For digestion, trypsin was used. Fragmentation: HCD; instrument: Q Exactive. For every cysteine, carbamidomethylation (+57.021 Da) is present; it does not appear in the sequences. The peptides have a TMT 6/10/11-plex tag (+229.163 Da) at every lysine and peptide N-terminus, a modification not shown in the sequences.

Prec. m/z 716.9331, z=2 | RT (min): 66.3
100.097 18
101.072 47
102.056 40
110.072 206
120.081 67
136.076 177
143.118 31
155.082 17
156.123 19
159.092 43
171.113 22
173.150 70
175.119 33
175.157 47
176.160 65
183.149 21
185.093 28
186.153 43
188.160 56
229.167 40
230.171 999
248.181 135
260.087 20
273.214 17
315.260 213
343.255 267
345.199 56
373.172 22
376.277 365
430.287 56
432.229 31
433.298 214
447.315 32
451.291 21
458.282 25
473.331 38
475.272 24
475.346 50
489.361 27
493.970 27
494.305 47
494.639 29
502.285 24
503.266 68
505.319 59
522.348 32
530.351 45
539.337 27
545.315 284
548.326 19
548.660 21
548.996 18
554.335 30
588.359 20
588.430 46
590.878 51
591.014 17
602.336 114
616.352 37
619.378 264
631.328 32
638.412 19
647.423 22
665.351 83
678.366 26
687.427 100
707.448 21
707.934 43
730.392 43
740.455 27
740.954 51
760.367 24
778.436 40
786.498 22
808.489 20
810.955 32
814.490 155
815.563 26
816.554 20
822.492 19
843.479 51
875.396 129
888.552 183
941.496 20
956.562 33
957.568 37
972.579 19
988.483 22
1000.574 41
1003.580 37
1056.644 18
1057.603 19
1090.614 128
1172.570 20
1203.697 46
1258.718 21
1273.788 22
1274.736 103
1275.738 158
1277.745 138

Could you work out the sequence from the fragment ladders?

Precursor (2+) at m/z 716.9331: neutral mass 1431.852 Da.

y ions read from the C-terminal end; the starting point is water plus a proton (19.018):
y1 376.277: +357.259 = K(+229.16)
y2 433.298: +57.021 = G
y3 619.378: +186.080 = W
y ion 888.552: +269.174 = maybe L/I + R; order not shown
y ion 1003.580: +115.028 = D
y ion 1090.614: +87.034 = S
Taking the last y ion from MH+ leaves 342.24 = L/I with the terminal +229.16

b ions: N-terminus first, starting mass one proton (1.007):
b1 343.255: +342.248 = L/I with the terminal +229.16
b2 430.287: +87.032 = S
b3 545.315: +115.028 = D
b4 602.336: +57.021 = G
b6 814.490: +212.154 = maybe L/I + V; order not shown
b7 1000.574: +186.084 = W
Final b -> MH+ less water: 414.27 = maybe G + K(+229.16); order not shown

Combined: LSDG{212.154}WGK. These steps give only the mass of each gap. L stands for leucine or isoleucine, which have the same mass.

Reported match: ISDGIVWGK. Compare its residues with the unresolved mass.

212.154: IV, 212.152 by calculation
Whole peptide: calculated 1431.849 Da, measured 1431.852.

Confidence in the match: 99%
Identified fragments: 230.171 (whole tag), 376.277 (y1), 545.315 (b3), 343.255 (b1), 619.378 (y3), 433.298 (y2), 315.260 (a1), 888.552 (y6), 814.490 (b6), 1090.614 (y8), 602.336 (b4), 430.287 (b2), 159.092 (W immonium), 707.934 (prec-H2O++), 1000.574 (b7), 1003.580 (y7), 786.498 (a6), 373.172 (int SDGI), 260.087 (int SDG), 972.579 (a7)